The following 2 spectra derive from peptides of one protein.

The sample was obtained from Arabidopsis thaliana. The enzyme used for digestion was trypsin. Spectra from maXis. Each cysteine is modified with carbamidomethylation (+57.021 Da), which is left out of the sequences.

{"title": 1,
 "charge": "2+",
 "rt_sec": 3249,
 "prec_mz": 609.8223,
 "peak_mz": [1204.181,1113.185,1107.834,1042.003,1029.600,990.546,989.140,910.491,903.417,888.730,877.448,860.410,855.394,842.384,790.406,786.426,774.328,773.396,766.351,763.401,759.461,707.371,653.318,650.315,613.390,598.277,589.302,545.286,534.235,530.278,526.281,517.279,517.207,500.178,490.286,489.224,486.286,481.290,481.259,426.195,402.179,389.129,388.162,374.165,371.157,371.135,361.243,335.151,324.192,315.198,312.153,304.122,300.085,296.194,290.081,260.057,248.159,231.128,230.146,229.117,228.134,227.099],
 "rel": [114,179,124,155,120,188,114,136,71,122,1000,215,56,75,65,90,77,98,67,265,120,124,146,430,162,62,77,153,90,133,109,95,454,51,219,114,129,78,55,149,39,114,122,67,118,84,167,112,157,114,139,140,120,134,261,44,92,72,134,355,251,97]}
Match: DLLNLCEITK
Chance of being right: 0.99
Competing matches: none found
Peak assignments:
y2: 248.159
y3: 361.243
y4: 490.286
y5: 650.315
y6: 763.401
y7: 877.448
b2: 229.117
y2-H2O: 230.146
y7-NH3: 860.410
b3-H2O: 324.192
internal NLC: 388.162
internal NLCE: 517.207

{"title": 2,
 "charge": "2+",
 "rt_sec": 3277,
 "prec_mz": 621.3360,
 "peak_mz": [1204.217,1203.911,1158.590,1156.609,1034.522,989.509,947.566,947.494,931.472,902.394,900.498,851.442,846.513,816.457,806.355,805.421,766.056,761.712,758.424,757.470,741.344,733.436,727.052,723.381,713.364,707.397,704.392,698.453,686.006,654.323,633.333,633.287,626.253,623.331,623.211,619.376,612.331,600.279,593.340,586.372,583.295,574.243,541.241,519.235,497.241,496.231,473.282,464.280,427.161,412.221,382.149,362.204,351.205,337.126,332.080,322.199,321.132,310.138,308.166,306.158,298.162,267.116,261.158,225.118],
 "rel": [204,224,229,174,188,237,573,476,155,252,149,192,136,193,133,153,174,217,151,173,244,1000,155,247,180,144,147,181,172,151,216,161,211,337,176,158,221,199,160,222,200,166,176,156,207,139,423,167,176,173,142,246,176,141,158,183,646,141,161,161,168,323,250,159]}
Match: MYTIFIGQLR
Chance of being right: 0.98
Competing matches: none found
Peak assignments:
y4: 473.282
y5: 586.372
y6: 733.436
y7: 846.513
y8: 947.566
a2: 267.116
parent-H2O(2+): 612.331
internal TIF: 362.204

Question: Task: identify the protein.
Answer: Protein EXPORTIN 1A (XPO1, Q9SMV6).

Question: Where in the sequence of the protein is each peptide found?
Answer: MYTIFIGQLR (277-286), DLLNLCEITK (526-535).

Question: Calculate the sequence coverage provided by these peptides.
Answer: Sequence coverage is 2% (20 of 1075 residues).